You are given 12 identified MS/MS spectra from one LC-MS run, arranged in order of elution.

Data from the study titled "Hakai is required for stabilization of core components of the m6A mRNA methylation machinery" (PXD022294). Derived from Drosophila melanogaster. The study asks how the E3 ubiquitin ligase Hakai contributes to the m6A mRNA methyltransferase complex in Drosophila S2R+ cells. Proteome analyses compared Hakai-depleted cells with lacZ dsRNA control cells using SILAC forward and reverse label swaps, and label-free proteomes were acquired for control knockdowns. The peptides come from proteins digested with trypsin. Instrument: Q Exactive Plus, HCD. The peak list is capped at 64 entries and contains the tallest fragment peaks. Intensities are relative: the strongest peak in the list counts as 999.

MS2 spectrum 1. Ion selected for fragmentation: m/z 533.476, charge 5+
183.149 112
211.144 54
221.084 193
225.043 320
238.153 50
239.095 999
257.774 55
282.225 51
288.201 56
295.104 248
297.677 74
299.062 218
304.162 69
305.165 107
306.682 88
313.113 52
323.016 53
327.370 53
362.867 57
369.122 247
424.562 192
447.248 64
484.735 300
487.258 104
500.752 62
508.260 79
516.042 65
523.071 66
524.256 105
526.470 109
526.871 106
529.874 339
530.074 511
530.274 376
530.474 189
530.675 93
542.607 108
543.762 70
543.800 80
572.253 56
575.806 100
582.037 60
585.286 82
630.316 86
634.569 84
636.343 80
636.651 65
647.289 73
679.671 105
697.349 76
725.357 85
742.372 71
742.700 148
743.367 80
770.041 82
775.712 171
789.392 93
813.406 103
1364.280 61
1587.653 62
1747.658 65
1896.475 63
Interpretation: KPITSTGAHQQQDGQLHSHHTAKR (confidence 90%)
PTMs: none
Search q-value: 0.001
Precursor neutral mass: 2662.344 Da
Ion assignments: 238.153 y4²⁺; 306.682 y5²⁺; 487.258 y8²⁺; 543.800 y9²⁺; 362.867 y9³⁺; 636.343 y11²⁺; 424.562 y11³⁺; 636.651 y16³⁺; 775.712 y21³⁺; 813.406 y22³⁺; 447.248 b9²⁺; 725.357 b14²⁺; 789.392 b15²⁺; 297.677 y5-H2O²⁺; 529.874 p-H2O⁵⁺; 530.074 p-NH3⁵⁺; 530.274 p-NH3⁵⁺+i; 530.474 p-NH3⁵⁺+2i; 530.675 p-NH3⁵⁺+3i

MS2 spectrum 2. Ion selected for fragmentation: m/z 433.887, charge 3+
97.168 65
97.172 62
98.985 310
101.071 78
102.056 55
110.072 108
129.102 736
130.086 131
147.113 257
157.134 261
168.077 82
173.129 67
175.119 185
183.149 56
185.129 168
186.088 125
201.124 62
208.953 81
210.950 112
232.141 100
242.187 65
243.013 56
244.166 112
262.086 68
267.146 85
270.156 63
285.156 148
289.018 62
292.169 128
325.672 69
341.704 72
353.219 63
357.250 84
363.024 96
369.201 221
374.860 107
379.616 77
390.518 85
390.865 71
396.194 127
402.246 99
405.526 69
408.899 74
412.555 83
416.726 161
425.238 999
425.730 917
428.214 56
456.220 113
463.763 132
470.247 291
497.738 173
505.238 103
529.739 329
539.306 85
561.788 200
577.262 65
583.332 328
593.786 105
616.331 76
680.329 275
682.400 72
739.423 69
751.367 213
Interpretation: LKM(+15.99)NEEHNLR (confidence 90%)
PTMs: oxidation on M3
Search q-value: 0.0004
Precursor neutral mass: 1298.639 Da
Ion assignments: 175.119 y1; 402.246 y3; 539.306 y4; 270.156 y4²⁺; 456.220 y7²⁺; 529.739 y8²⁺; 593.786 y9²⁺; 396.194 y9³⁺; 242.187 b2; 325.672 y5-H2O²⁺; 497.738 y8-CH4SO²⁺; 561.788 y9-CH4SO²⁺; 412.555 p-CH4SO³⁺; 428.214 p-NH3³⁺; 102.056 immonium E; 110.072 immonium H
Probably co-isolated: QGVLTHGR [z=2] - 186.088 b2; 232.141 y2; 285.156 b3; 369.201 y3; 470.247 y4; 583.332 y5; 682.400 y6; 739.423 y7

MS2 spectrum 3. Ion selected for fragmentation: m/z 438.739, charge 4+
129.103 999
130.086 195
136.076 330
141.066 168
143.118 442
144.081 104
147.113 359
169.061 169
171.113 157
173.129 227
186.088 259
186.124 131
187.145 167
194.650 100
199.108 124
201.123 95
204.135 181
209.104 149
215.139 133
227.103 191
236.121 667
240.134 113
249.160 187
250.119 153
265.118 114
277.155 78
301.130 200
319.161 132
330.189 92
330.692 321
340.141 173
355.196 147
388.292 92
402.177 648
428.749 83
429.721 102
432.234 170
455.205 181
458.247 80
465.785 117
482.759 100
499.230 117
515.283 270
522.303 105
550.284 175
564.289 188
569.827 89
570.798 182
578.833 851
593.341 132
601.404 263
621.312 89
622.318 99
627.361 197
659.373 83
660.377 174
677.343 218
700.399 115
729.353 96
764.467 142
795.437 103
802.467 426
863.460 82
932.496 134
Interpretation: HYTPPPEKPTTDLKK (confidence 99%)
PTMs: none
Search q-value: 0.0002
Precursor neutral mass: 1750.927 Da
Ion assignments: 147.113 y1; 388.292 y3; 194.650 y3²⁺; 802.467 y7; 465.785 y8²⁺; 578.833 y10²⁺; 627.361 y11²⁺; 301.130 b2; 402.177 b3; 499.230 b4; 250.119 b4²⁺; 129.103 y1-H2O; 130.086 y1-NH3; 569.827 y10-H2O²⁺; 355.196 int(PEK); 136.076 immonium Y
Probably co-isolated: AVAHHTTASFIR [z=3] - 171.113 b2; 522.303 y4; 593.341 y5; 795.437 y7; 932.496 y8

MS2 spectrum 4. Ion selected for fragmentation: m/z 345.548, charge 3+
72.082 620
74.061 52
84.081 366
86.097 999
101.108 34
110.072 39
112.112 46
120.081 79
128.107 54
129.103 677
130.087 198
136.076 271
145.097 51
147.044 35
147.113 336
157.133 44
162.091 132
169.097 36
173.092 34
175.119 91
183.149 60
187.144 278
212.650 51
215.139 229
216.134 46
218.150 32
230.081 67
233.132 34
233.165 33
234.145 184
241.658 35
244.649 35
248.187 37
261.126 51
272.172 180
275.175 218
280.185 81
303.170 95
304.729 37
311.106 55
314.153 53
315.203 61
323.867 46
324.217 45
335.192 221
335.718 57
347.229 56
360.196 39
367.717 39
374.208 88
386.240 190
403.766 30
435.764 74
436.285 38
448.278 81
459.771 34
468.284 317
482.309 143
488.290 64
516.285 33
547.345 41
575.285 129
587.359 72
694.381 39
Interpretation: VKIM(+15.99)VITSK (confidence 99%)
PTMs: oxidation on M4
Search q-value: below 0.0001
Precursor neutral mass: 1033.622 Da
Ion assignments: 147.113 y1; 74.061 y1²⁺; 234.145 y2; 335.192 y3; 448.278 y4; 547.345 y5; 694.381 y6; 468.284 y8²⁺; 488.290 b4; 244.649 b4²⁺; 587.359 b5; 129.103 y1-H2O; 130.087 y1-NH3; 216.134 y2-H2O; 436.285 y8-CH4SO²⁺; 459.771 y8-NH3²⁺; 435.764 b8-H2O²⁺; 324.217 p-CH4SO³⁺; 187.144 int(IT-CO); 215.139 int(IT); 233.132 int(IM(+15.99)-CO); 261.126 int(IM(+15.99)); 360.196 int(IM(+15.99)V); 72.082 immonium V; 84.081 immonium K-NH3; 86.097 immonium L/I; 101.108 immonium K

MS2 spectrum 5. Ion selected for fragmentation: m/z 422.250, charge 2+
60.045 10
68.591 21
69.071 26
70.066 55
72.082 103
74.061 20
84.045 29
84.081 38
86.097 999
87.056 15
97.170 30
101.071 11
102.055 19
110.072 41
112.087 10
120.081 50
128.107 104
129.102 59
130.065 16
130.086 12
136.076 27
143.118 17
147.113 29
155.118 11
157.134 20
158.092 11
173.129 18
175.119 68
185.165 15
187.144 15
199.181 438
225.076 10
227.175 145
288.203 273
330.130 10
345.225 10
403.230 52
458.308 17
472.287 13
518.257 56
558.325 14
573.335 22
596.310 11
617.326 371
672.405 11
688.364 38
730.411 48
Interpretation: IIVDDIR (confidence 99%)
PTMs: none
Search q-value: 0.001
Precursor neutral mass: 842.485 Da
Ion assignments: 175.119 y1; 288.203 y2; 403.230 y3; 518.257 y4; 617.326 y5; 730.411 y6; 227.175 b2; 158.092 y1-NH3; 199.181 a2; 330.130 int(VDD); 72.082 immonium V; 86.097 immonium L/I; 112.087 immonium R-NH3

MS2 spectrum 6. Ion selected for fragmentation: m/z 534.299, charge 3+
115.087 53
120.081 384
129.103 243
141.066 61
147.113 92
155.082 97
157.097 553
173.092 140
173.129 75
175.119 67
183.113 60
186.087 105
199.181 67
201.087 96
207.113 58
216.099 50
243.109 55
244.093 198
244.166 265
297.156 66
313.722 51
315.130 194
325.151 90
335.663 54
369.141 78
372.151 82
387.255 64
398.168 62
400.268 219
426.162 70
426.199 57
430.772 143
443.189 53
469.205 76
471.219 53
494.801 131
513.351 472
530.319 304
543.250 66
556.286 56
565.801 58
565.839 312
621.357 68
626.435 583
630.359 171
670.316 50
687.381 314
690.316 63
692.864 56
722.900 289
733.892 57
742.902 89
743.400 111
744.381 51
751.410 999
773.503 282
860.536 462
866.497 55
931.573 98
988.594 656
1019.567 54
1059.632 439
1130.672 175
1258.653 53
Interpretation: VGANEAAGASFLIRPK (confidence 99%)
PTMs: none
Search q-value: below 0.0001
Precursor neutral mass: 1599.875 Da
Ion assignments: 147.113 y1; 244.166 y2; 400.268 y3; 513.351 y4; 626.435 y5; 313.722 y5²⁺; 773.503 y6; 387.255 y6²⁺; 860.536 y7; 430.772 y7²⁺; 931.573 y8; 988.594 y9; 494.801 y9²⁺; 1059.632 y10; 530.319 y10²⁺; 1130.672 y11; 565.839 y11²⁺; 630.359 y12²⁺; 687.381 y13²⁺; 722.900 y14²⁺; 751.410 y15²⁺; 157.097 b2; 471.219 b5; 670.316 b8; 621.357 y12-H2O²⁺; 742.902 y15-NH3²⁺; 325.151 b4-NH3; 129.103 a2; 173.092 int(EA-CO); 186.087 int(AN); 201.087 int(EA); 216.099 int(GAS); 243.109 int(GAN); 244.093 int(NE); 315.130 int(ANE); 372.151 int(GANE); 120.081 immonium F; 743.400 y15-NH3²⁺+i

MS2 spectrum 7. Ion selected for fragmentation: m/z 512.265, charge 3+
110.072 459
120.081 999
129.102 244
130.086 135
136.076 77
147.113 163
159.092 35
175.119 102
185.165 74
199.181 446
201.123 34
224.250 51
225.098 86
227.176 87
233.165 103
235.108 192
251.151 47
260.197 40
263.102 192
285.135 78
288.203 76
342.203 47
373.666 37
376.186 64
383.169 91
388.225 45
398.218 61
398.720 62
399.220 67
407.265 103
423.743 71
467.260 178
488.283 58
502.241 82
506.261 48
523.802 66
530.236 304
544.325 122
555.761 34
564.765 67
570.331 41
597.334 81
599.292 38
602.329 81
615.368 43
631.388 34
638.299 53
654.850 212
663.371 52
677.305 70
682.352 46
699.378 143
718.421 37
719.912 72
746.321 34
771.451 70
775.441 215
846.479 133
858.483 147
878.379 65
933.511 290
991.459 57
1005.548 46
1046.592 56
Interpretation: HSTGFFSNLHFIK (confidence 99%)
PTMs: none
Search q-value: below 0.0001
Precursor neutral mass: 1533.773 Da
Ion assignments: 147.113 y1; 260.197 y2; 407.265 y3; 544.325 y4; 771.451 y6; 858.483 y7; 1005.548 y8; 225.098 b2; 383.169 b4; 530.236 b5; 677.305 b6; 878.379 b8; 991.459 b9; 564.765 b10²⁺; 638.299 b11²⁺; 129.102 y1-H2O; 130.086 y1-NH3; 746.321 b7-H2O; 373.666 b7-H2O²⁺; 555.761 b10-H2O²⁺; 502.241 a5; 506.261 p-H2O³⁺; 235.108 int(FS); 251.151 int(LH); 285.135 int(HF); 398.218 int(LHF); 110.072 immonium H; 120.081 immonium F

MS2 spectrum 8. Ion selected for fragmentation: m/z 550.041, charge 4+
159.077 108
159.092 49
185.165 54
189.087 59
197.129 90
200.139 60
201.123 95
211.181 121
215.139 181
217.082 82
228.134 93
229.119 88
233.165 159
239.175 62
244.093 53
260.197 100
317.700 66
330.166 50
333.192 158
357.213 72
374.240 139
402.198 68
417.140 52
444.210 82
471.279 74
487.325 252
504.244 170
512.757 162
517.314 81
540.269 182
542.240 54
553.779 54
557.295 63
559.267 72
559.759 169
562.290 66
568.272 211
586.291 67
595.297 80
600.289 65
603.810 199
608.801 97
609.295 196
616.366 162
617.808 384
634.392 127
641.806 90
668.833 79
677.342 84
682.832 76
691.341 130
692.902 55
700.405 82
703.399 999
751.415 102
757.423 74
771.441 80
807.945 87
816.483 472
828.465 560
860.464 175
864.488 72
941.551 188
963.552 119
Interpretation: KGTDKTFNDQVFLSELNLK (confidence 99%)
PTMs: none
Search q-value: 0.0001
Precursor neutral mass: 2196.135 Da
Ion assignments: 260.197 y2; 374.240 y3; 487.325 y4; 616.366 y5; 703.399 y6; 816.483 y7; 963.552 y8; 402.198 b4; 504.244 b9²⁺; 568.272 b10²⁺; 617.808 b11²⁺; 691.341 b12²⁺; 357.213 y3-NH3; 559.267 b10-H2O²⁺; 559.759 b10-NH3²⁺; 608.801 b11-H2O²⁺; 609.295 b11-NH3²⁺; 682.832 b12-NH3²⁺; 159.077 int(GT); 189.087 int(TD-CO); 200.139 int(QV-CO); 201.123 int(LS); 217.082 int(TD); 228.134 int(QV); 244.093 int(DQ); 330.166 int(LSE); 444.210 int(SELN)

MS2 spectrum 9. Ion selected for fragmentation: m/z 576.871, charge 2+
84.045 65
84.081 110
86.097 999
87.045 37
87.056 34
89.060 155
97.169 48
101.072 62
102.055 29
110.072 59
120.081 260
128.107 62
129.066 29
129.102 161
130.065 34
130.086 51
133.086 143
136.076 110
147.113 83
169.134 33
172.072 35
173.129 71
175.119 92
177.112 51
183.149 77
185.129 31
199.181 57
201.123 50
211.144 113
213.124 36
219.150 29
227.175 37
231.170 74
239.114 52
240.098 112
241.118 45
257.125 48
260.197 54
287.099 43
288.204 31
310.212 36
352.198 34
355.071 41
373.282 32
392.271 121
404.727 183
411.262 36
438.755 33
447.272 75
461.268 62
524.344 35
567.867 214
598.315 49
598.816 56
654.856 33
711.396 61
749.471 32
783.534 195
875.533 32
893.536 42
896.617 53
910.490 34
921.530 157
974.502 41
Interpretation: QQLPSLLLLK (confidence 99%)
PTMs: none
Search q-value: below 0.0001
Precursor neutral mass: 1151.727 Da
Ion assignments: 147.113 y1; 260.197 y2; 373.282 y3; 783.534 y7; 392.271 y7²⁺; 896.617 y8; 257.125 b2; 129.102 y1-H2O; 130.086 y1-NH3; 239.114 b2-H2O; 240.098 b2-NH3; 352.198 b3-H2O; 875.533 b8-H2O; 101.072 a1; 567.867 p-H2O²⁺; 173.129 int(SL-CO); 183.149 int(LP-CO); 199.181 int(LL-CO); 201.123 int(SL); 211.144 int(LP); 227.175 int(LL); 411.262 int(LPSL); 524.344 int(PSLLL); 84.045 immonium Q-NH3; 84.081 immonium K-NH3; 86.097 immonium L/I

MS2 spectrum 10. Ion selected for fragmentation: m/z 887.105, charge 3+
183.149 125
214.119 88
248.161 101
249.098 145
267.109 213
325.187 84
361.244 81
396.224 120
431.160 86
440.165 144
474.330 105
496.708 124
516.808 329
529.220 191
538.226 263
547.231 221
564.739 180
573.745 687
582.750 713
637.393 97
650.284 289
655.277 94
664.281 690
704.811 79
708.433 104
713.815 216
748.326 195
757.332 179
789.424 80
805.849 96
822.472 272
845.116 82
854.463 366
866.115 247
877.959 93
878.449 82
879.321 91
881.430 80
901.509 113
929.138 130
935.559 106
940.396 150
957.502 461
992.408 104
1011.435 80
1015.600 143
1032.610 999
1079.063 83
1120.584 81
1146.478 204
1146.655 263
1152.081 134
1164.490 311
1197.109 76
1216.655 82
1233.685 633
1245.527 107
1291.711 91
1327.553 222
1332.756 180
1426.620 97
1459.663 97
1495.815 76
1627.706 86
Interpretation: EHSDASHDITAYVSNPINAYLLTK (confidence 99%)
PTMs: none
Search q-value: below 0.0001
Precursor neutral mass: 2658.293 Da
Ion assignments: 248.161 y2; 361.244 y3; 474.330 y4; 637.393 y5; 708.433 y6; 822.472 y7; 935.559 y8; 1032.610 y9; 516.808 y9²⁺; 1146.655 y10; 1233.685 y11; 1332.756 y12; 1495.815 y13; 1197.109 y22²⁺; 267.109 b2; 879.321 b8; 440.165 b8²⁺; 992.408 b9; 496.708 b9²⁺; 547.231 b10²⁺; 1164.490 b11; 582.750 b11²⁺; 1327.553 b12; 664.281 b12²⁺; 1426.620 b13; 713.815 b13²⁺; 757.332 b14²⁺; 1627.706 b15; 1216.655 y11-NH3; 249.098 b2-H2O; 431.160 b8-H2O²⁺; 538.226 b10-H2O²⁺; 1146.478 b11-H2O; 573.745 b11-H2O²⁺; 655.277 b12-H2O²⁺; 704.811 b13-H2O²⁺; 748.326 b14-H2O²⁺; 881.430 p-NH3³⁺; 325.187 int(NPI); 396.224 int(PINA)

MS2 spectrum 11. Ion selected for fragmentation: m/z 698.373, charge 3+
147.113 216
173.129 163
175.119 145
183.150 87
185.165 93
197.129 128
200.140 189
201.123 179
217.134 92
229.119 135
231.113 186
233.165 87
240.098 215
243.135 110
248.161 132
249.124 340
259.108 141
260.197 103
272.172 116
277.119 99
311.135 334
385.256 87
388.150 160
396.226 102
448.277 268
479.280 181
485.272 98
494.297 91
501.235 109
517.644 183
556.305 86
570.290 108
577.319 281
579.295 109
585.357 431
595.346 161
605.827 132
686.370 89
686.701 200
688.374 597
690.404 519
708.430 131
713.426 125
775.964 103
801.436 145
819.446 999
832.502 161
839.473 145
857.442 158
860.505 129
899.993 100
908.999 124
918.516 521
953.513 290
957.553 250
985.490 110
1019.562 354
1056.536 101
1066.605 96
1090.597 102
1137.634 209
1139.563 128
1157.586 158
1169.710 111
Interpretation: EFELKLDQATVEIESLTK (confidence 99%)
PTMs: none
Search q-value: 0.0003
Precursor neutral mass: 2092.097 Da
Ion assignments: 147.113 y1; 248.161 y2; 448.277 y4; 577.319 y5; 690.404 y6; 819.446 y7; 918.516 y8; 1019.562 y9; 1090.597 y10; 908.999 y16²⁺; 277.119 b2; 801.436 y7-H2O; 899.993 y16-H2O²⁺; 259.108 b2-H2O; 388.150 b3-H2O; 501.235 b4-H2O; 857.442 b7-H2O; 1056.536 b9-H2O; 1157.586 b10-H2O; 579.295 b10-H2O²⁺; 249.124 a2; 173.129 int(TV-CO); 201.123 int(TV); 229.119 int(LD); 243.135 int(EL); 485.272 int(KLDQ)

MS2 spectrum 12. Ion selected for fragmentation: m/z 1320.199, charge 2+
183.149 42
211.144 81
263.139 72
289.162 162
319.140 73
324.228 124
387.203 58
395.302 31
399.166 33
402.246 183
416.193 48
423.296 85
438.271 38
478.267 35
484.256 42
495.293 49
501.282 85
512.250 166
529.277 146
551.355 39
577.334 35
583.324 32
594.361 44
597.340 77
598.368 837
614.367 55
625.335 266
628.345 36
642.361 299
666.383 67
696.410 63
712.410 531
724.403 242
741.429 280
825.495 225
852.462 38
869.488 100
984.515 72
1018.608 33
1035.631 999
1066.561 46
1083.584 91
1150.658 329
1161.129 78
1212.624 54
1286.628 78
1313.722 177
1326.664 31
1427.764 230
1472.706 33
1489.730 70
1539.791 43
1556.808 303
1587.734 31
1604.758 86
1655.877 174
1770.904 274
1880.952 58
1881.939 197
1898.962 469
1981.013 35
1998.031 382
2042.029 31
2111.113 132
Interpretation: FGNPLLVQDVENYDPILNPVLNR (confidence 99%)
PTMs: none
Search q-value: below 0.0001
Precursor neutral mass: 2638.383 Da
Ion assignments: 289.162 y2; 402.246 y3; 598.368 y5; 712.410 y6; 825.495 y7; 1035.631 y9; 1150.658 y10; 1313.722 y11; 1427.764 y12; 1556.808 y13; 1655.877 y14; 1770.904 y15; 1898.962 y16; 1998.031 y17; 2111.113 y18; 1161.129 y20²⁺; 319.140 b3; 416.193 b4; 529.277 b5; 642.361 b6; 741.429 b7; 869.488 b8; 984.515 b9; 1083.584 b10; 1212.624 b11; 1326.664 b12; 1489.730 b13; 1604.758 b14; 2042.029 b18; 1018.608 y9-NH3; 1539.791 y13-NH3; 1880.952 y16-H2O; 1881.939 y16-NH3; 1981.013 y17-NH3; 399.166 b4-NH3; 512.250 b5-NH3; 625.335 b6-NH3; 724.403 b7-NH3; 852.462 b8-NH3; 1066.561 b10-NH3; 1472.706 b13-NH3; 1587.734 b14-NH3; 501.282 a5; 614.367 a6; 183.149 int(PL-CO); 211.144 int(PL); 324.228 int(PLL); 423.296 int(PLLV); 438.271 int(NPLL); 551.355 int(PLLVQ); 666.383 int(PLLVQD)